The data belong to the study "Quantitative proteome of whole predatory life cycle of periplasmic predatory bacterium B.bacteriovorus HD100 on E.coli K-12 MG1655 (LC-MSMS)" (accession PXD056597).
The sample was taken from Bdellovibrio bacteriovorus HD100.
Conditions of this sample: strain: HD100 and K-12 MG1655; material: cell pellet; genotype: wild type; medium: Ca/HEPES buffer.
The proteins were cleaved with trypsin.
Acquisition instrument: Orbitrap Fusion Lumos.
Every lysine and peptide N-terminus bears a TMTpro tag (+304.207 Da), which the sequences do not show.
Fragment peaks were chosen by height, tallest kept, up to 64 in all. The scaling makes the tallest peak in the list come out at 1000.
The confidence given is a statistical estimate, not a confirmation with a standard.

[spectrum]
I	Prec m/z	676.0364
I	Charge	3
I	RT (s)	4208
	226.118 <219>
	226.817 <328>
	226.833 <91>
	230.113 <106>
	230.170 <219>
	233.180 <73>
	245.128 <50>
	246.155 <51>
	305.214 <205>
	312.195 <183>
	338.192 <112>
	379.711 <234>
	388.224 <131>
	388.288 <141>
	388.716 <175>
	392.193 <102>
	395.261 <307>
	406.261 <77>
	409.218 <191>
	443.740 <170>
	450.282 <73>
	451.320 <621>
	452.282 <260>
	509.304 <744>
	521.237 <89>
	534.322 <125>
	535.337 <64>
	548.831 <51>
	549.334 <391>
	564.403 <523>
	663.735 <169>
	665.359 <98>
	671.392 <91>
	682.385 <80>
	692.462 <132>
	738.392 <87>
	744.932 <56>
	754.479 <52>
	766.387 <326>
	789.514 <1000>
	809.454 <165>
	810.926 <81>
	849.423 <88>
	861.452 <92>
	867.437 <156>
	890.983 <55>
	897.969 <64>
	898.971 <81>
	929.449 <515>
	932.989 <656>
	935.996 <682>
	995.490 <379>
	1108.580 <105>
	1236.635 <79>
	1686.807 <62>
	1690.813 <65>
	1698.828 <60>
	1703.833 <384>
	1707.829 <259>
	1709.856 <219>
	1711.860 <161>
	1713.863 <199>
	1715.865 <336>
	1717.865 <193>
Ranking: {"TQMKPFFEYAR": "very likely, 90%"}
PTMs: only the fixed ones
Formula: C82[13C]14H146N18[15N]4O23S
Theoretical neutral mass: 2025.1003 Da
Share of listed intensity explained: 18%
Bonds covered: 8 of 10
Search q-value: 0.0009
From protein: HD-GYP domain-containing protein (Bd1822, Q6MM25)
Position in protein: 199-209
Taxon: Bdellovibrio bacteriovorus
Residues the ladder does not order: P5-F6, A10-R11
Labelled peaks: 246.16 (y2), 409.22 (y3), 929.45 (y7), 810.93 (y10++), 406.26 (b1), 534.32 (b2), 665.36 (b3), 549.33 (b4++), 671.39 (b6++), 744.93 (b7++), 809.45 (b8++), 890.98 (b9++), 392.19 (y3-NH3), 521.24 (y4-NH3), 738.39 (y9-NH3++), 305.21 (cleaved tag)